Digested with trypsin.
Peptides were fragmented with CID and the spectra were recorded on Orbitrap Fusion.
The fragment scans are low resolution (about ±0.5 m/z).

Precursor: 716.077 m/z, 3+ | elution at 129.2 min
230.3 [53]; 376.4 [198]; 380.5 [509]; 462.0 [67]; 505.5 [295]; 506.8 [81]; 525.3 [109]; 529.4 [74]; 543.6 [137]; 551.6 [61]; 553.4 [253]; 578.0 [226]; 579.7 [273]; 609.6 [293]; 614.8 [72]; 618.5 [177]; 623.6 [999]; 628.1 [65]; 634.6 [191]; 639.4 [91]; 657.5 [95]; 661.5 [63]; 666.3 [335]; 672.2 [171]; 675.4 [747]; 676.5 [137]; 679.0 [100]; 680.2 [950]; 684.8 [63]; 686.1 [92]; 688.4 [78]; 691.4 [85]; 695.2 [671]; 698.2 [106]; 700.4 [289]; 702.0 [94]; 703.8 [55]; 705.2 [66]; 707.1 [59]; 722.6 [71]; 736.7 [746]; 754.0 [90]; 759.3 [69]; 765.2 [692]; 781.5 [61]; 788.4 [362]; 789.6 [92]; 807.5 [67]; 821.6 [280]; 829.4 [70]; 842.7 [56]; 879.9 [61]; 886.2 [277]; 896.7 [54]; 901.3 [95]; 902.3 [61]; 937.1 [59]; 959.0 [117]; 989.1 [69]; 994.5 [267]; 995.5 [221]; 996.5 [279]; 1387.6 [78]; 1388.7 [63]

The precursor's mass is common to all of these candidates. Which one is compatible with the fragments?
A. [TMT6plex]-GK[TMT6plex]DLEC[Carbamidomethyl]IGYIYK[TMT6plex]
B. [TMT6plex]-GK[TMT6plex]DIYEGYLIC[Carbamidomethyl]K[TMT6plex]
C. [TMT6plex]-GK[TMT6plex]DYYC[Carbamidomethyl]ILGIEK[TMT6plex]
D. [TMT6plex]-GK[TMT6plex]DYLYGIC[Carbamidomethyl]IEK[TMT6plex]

C.

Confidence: almost certain, 99%
Identified fragments: 376.4 y1 | 505.5 y2 | 618.5 y3 | 675.4 y4 | 788.4 y5 | 380.5 b3++ | 462.0 b4++ | 543.6 b5++ | 623.6 b6++ | 680.2 b7++ | 736.7 b8++ | 765.2 b9++ | 821.6 b10++ | 886.2 b11++ | 657.5 y4-H2O | 676.5 y4 isotope | 789.6 y5 isotope